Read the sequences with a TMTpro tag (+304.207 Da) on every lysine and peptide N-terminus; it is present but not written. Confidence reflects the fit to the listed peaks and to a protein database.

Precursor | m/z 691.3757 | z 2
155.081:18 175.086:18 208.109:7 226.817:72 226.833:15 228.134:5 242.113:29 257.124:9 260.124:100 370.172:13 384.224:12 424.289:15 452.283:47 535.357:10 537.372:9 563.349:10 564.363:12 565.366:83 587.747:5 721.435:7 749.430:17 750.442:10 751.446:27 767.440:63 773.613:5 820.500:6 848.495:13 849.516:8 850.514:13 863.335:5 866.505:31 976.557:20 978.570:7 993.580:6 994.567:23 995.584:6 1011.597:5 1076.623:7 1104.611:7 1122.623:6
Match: FIW[Oxidation]VQQPGS
Chance of being right: 75%
Alternatives: another sequence or form - 25%
Measured neutral mass: 1380.737 Da
Interpreted peaks: {"155.081": "int. PG", "228.134": "int. VQ", "242.113": "y3-H2O", "257.124": "int. QQ", "260.124": "y3", "370.172": "y4-H2O", "424.289": "a1", "452.283": "b1", "537.372": "a2", "565.366": "b2", "749.430": "b3-H2O", "767.440": "b3", "848.495": "b4-H2O", "866.505": "b4", "976.557": "b5-H2O", "994.567": "b5", "1104.611": "b6-H2O", "1122.623": "b6"}

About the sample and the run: Digestion of the proteins employed trypsin. Mass spectrometer: Orbitrap Fusion Lumos.